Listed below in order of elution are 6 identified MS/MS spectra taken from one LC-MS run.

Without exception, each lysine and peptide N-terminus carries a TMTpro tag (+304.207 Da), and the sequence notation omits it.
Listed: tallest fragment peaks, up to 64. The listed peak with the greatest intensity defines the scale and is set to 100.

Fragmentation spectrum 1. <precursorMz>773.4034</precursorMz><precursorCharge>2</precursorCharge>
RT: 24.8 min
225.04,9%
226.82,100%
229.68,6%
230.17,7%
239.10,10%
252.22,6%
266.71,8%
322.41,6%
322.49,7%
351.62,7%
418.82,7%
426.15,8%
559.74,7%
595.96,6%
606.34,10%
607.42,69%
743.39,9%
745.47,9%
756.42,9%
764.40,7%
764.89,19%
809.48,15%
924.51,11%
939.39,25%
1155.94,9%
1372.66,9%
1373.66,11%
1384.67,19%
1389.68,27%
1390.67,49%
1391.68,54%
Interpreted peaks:
ion	m/z
y2	607.42
y4	809.48
y5	924.51
b6	939.39
precursor-H2O++	764.40
precursor-NH3++	764.89
Peptide: SDDDSDKR (confidence 0.90)

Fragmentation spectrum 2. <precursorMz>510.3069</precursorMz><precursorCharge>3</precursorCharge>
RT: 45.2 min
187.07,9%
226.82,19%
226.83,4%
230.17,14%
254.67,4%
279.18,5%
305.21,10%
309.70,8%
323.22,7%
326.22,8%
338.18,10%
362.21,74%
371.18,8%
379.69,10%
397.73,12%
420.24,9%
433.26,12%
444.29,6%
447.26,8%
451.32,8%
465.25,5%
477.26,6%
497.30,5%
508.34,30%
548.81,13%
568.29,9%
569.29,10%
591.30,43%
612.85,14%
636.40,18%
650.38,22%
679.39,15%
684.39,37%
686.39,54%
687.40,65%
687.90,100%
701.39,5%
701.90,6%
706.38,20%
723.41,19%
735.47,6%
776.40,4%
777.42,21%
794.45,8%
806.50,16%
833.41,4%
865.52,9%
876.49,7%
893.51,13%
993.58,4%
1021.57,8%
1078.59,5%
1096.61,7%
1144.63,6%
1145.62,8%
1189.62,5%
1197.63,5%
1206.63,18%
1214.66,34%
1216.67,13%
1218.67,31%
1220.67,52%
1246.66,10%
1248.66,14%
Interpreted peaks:
ion	m/z
y1	451.32
y2	508.34
y2++	254.67
y3	636.40
y4	735.47
y5	806.50
b3	723.41
b3++	362.21
b4	794.45
b4++	397.73
b5	893.51
b5++	447.26
b6	1021.57
b7	1078.59
b3-NH3	706.38
b4-NH3	777.42
b5-NH3	876.49
a5	865.52
a6	993.58
tag ion	305.21
Peptide: RFDAVQGK (confidence 0.99)

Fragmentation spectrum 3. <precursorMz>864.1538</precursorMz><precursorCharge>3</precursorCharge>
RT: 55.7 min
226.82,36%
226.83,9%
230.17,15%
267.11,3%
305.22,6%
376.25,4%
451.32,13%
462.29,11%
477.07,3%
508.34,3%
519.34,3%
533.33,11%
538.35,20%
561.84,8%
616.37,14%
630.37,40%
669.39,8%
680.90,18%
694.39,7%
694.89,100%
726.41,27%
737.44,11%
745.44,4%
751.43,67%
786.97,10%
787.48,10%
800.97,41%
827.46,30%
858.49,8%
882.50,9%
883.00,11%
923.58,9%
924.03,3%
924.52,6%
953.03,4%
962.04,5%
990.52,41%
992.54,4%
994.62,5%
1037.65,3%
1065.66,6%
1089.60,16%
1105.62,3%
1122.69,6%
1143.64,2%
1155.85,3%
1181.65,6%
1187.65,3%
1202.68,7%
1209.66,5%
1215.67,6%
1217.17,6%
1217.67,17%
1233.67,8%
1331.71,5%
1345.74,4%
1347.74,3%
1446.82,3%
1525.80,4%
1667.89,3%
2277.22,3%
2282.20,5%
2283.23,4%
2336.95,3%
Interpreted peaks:
ion	m/z
y1	451.32
y2	538.35
y3	669.39
y4	726.41
y5	827.46
y6	990.52
y7	1089.60
y8	1202.68
y9	1331.71
y11	1525.80
y13	1667.89
b1	376.25
b3	923.58
b3++	462.29
b4	994.62
b5	1065.66
b5++	533.33
b6	1122.69
b6++	561.84
b7++	630.37
b8++	694.89
b9++	751.43
b10++	800.97
b11++	882.50
b12-H2O++	924.03
b12-NH3++	924.52
b13-NH3++	953.03
int HE	267.11
tag ion	305.22
b11++ 13C	883.00
Peptide: AKDAAGHELVYTGMSK (confidence 0.99)

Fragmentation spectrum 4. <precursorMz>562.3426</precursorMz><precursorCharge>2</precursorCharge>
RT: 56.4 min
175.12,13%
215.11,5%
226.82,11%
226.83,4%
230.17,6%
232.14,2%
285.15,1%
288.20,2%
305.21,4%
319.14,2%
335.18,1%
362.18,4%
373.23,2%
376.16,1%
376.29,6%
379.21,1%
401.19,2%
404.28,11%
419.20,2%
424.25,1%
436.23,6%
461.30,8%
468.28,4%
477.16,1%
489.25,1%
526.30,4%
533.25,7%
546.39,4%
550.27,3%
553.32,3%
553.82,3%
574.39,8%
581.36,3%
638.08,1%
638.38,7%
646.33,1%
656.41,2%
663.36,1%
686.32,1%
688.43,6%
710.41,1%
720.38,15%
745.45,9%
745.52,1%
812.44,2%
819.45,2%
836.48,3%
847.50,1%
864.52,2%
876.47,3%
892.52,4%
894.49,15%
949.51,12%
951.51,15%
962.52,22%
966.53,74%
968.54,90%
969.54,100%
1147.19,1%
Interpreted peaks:
ion	m/z
y1	175.12
y2	288.20
y6	656.41
b1	468.28
b2	581.36
b3	638.38
b5	836.48
y5-NH3	526.30
tag ion	305.21
Peptide: YLGPTIR (confidence 0.85); alternatively other (confidence 0.15)
Further peaks fit a co-eluting peptide: VGINGFGR [z=2] - y2 232.14, y3 379.21, y4 436.23, b2 461.30, y5 550.27, b3 574.39, y6 663.36, b4 688.43, y7 720.38, b5 745.45, b6 892.52

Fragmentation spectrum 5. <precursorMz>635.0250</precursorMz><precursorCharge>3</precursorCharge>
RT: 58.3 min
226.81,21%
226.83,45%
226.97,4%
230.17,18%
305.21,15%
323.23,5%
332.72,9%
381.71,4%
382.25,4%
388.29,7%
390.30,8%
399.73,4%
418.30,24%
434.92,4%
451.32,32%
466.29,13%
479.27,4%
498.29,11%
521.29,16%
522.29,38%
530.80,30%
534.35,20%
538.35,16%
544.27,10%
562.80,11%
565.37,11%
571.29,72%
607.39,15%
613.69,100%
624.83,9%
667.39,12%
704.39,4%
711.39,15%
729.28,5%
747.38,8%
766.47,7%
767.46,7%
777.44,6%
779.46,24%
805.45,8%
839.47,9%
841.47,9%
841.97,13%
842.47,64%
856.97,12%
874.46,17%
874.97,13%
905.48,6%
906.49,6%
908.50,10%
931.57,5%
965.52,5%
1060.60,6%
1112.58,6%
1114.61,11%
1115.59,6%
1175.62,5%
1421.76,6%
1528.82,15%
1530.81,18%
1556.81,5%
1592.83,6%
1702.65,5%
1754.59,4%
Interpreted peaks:
ion	m/z
y6++	498.29
y7++	562.80
b1	418.30
b2	565.37
b4	779.46
b5	908.50
b6	965.52
y6-CH4SO	931.57
y6-CH4SO++	466.29
y7-CH4SO	1060.60
y7-CH4SO++	530.80
y10-CH4SO	1421.76
a1	390.30
precursor-CH4SO+++	613.69
tag ion	305.21
Peptide: IFVDEGPSM(+15.99)KR (confidence 0.90)

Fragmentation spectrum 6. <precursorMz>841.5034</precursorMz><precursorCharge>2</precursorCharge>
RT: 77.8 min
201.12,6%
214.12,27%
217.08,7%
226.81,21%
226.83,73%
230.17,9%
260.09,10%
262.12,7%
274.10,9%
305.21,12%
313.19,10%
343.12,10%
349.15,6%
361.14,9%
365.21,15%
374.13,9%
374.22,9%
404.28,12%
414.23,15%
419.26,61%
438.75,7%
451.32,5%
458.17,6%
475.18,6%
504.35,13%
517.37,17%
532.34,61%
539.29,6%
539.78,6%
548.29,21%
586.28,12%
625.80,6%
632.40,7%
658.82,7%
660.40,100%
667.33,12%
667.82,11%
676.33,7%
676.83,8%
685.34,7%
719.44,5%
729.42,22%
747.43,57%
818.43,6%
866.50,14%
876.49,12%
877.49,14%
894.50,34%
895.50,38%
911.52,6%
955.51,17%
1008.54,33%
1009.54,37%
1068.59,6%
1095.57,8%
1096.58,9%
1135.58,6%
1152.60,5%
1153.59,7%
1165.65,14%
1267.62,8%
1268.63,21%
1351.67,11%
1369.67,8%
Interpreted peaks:
ion	m/z
y1	451.32
y5	955.51
y6	1068.59
y7	1165.65
b1	404.28
b2	517.37
tag ion	305.21
Peptide: VIPLPDEYK (confidence 0.90)

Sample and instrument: Digestion was done with trypsin. Spectrometer: Orbitrap Fusion Lumos.